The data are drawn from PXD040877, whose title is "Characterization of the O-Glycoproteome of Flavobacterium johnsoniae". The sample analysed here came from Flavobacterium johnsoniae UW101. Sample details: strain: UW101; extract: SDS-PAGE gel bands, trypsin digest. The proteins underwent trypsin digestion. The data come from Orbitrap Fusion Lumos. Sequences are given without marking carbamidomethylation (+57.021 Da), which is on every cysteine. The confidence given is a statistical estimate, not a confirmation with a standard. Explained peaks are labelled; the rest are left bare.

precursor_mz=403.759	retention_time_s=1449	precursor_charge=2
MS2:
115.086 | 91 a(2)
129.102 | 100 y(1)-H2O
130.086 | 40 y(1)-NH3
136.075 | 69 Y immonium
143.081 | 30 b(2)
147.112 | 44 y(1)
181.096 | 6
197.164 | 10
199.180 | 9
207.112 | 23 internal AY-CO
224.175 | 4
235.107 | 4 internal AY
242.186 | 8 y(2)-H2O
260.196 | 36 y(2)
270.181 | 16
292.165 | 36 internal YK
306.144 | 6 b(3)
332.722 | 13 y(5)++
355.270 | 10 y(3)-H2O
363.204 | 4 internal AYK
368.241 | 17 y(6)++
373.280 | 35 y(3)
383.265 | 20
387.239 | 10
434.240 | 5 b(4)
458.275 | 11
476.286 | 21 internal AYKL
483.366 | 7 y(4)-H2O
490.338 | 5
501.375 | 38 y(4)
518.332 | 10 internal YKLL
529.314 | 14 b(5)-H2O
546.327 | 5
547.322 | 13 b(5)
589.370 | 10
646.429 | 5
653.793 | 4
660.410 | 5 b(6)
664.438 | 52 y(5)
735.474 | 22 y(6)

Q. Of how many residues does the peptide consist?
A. It contains 7 residues.

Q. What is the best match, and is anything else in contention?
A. AAYKLLK
Chance of being right: 0.99

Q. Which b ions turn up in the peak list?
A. b2, b3, b4, b5 and b6.

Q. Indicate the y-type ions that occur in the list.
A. y1, y2, y3, y4, y5 and y6.

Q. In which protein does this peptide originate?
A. Ribosome-binding ATPase YchF (ychF, A5FH20), residues 273 to 279.